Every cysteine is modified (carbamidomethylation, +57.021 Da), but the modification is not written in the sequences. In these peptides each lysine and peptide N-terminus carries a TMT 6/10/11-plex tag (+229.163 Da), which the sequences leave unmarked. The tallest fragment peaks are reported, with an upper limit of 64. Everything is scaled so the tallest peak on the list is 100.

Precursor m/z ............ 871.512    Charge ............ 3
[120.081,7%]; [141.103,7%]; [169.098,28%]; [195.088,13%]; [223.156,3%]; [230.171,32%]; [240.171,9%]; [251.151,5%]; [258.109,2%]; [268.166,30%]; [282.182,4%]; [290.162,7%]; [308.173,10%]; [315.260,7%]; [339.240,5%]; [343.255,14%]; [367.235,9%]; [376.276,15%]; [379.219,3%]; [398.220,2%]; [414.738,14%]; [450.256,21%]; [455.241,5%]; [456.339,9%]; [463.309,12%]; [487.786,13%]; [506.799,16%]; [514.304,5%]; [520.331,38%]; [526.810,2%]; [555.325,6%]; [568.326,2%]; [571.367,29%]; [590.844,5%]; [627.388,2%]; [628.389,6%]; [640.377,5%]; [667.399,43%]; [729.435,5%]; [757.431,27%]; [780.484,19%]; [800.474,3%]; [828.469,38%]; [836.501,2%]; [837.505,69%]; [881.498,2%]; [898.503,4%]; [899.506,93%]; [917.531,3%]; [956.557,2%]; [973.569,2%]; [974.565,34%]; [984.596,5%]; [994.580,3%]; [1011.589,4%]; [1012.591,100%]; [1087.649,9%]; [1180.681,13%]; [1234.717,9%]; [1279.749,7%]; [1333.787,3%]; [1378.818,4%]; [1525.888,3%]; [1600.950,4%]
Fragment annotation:
imm(F) 120.081
internal-PA-CO 141.103
internal-PA 169.098
internal-HG 195.088
y2-H2O 2+ 223.156
intact tag 230.171
internal-LH 251.151
internal-GEA 258.109
internal-PAV 268.166
internal-ALP 282.182
internal-LHG 308.173
a1 315.260
b1 343.255
internal-PAVV 367.235
y1 376.276
internal-FLH 398.220
internal-FLHG 455.241
b2 456.339
y2 463.309
y7 2+ 487.786
internal-PAVVF 514.304
y3 520.331
b3 571.367
internal-PAVVFL 627.388
b4 628.389
y4 667.399
a5 729.435
b5 757.431
y5 780.484
a6 800.474
b6 828.469
y6 837.505
b7-H2O 881.498
b7 899.506
y7-H2O 956.557
b17 2+ 973.569
y7 974.565
a8 984.596
b8-H2O 994.580
b8 1012.591
y8 1087.649
b10 1180.681
y9 1234.717
b11 1279.749
y10 1333.787
b12 1378.818
b13 1525.888
y13 1600.950
Match: LLDGEAALPAVVFLHGLFGSK
Match probability: 0.99
Modifications: only the fixed ones
Formula: C118[13C]8H200N26[15N]2O31
Calculated mass: 2611.5143 Da
Share of listed intensity explained: 88%
Cleavages seen: 19 of 20
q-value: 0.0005
Protein match: sn-1-specific diacylglycerol lipase ABHD11 (ABHD11, Q8NFV4)
Protein positions: 50-70
Taxon: Homo sapiens

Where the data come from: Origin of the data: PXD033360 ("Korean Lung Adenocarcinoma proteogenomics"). Origin (species): Homo sapiens. The sample: material: lung tissue; clinical group: never-smoker lung adenocarcinoma without EGFR or ALK alteration; extract: tryptic peptides, high-pH reversed-phase fraction, global proteome; fraction: 7. Digest: trypsin. The mass spectrometer used was Q Exactive, with HCD as the fragmentation method.